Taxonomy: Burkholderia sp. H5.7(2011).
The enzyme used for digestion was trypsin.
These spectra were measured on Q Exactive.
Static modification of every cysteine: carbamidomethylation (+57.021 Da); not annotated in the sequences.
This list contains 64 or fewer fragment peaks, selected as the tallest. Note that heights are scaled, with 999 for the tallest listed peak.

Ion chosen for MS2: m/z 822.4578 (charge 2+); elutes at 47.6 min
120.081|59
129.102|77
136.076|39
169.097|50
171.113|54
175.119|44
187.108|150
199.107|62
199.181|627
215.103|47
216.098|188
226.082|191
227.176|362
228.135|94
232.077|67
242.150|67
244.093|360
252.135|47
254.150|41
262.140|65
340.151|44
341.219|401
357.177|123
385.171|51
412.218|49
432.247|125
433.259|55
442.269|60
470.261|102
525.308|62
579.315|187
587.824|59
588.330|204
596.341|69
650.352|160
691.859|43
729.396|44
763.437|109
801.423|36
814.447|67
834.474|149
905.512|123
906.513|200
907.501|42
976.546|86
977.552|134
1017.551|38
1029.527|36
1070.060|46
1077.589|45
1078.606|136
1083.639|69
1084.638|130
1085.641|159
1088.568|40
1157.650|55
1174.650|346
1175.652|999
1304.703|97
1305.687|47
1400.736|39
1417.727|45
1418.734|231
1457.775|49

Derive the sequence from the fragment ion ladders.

Since the precursor at m/z 822.4578 has charge 2+, its neutral mass is 1642.901 Da.

y series | from C-terminus | start H2O + H+ (19.018):
y2 262.140: +243.122 = a gap that fits D + K, or R + S (order open)
y4 432.247: +170.107 = a gap that fits A + V, or G + L/I (order open)
y5 579.315: +147.068 = F
y6 650.352: +71.037 = A
y7 763.437: +113.085 = L/I
y8 834.474: +71.037 = A
y9 905.512: +71.038 = A
y10 976.546: +71.034 = A
y11 1077.589: +101.043 = T
y12 1174.650: +97.061 = P
y14 1417.727: +243.077 = a gap that fits D + Q, or E + N (order open)
Subtract the last y ion from the whole peptide (MH+): 226.18 = a mass that would fit L/I + L/I

With a proton (1.007) as the starting point, the b ladder from the N-terminus reads:
b2 227.176: +226.169 = a mass that would fit L/I + L/I
b3 341.219: +114.043 = N
b4 470.261: +129.042 = E

Reading, N- to C-terminus: [226.169]NEPTAAALAF[170.107][243.122] (unresolved stretches are given as masses). L stands for leucine or isoleucine, which have the same mass.

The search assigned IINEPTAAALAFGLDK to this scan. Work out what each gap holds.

II accounts for the 226.169 gap (calc. 226.168).
GL accounts for the 170.107 gap (calc. 170.106).
DK accounts for the 243.122 gap (calc. 243.122).
Its calculated mass is 1642.893 Da, and the precursor gives 1642.901.

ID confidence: confident
Matched peaks: 262.14 y2; 432.25 y4; 579.32 y5; 650.35 y6; 763.44 y7; 834.47 y8; 905.51 y9; 976.55 y10; 1077.59 y11; 1174.65 y12; 587.82 y12++; 1417.73 y14; 227.18 b2; 341.22 b3; 470.26 b4; 129.10 y1-H2O; 199.18 a2; 442.27 a4; 357.18 internal INE; 412.22 internal PTAAA; 525.31 internal PTAAAL; 120.08 imm F